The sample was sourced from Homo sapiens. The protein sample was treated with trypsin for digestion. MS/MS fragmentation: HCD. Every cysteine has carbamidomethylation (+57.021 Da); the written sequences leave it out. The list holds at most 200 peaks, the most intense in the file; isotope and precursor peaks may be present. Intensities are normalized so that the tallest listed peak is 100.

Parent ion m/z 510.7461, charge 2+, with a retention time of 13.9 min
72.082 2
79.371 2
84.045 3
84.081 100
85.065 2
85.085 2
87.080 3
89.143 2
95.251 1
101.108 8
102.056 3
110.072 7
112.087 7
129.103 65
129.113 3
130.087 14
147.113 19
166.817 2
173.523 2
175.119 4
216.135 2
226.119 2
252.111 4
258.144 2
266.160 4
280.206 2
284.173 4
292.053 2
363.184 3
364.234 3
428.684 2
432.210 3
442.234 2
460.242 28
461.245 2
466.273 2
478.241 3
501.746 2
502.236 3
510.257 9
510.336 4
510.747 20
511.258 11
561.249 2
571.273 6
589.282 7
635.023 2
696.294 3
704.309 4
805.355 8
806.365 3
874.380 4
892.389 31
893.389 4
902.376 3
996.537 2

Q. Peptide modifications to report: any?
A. No modifications to list.

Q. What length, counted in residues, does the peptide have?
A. It contains 9 residues.

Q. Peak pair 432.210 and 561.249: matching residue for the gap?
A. Measured gap 129.039 versus residue mass 129.043: a match to glutamate (E).

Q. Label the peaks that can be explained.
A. {"84.05": "E-H2O immonium", "84.08": "K-NH3 immonium", "85.09": "K-NH3 immonium iso1", "101.11": "a1", "102.06": "E immonium", "129.10": "y1-H2O", "130.09": "y1-NH3", "147.11": "y1", "216.14": "b2", "258.14": "y2-H2O", "363.18": "y3", "428.68": "b8-H2O^2+", "432.21": "b4", "442.23": "y4-H2O", "460.24": "y4", "461.25": "y4 iso1", "501.75": "precursor-H2O^2+", "502.24": "precursor-NH3^2+", "510.75": "precursor^2+", "561.25": "b5", "571.27": "y5-H2O", "589.28": "y5", "704.31": "y6", "805.36": "y7", "806.37": "y7 iso1", "874.38": "b8", "892.39": "y8", "893.39": "y8 iso1"}

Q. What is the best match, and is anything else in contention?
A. KSTDEPSEK [99%]

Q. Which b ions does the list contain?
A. b2, b4, b5 and b8.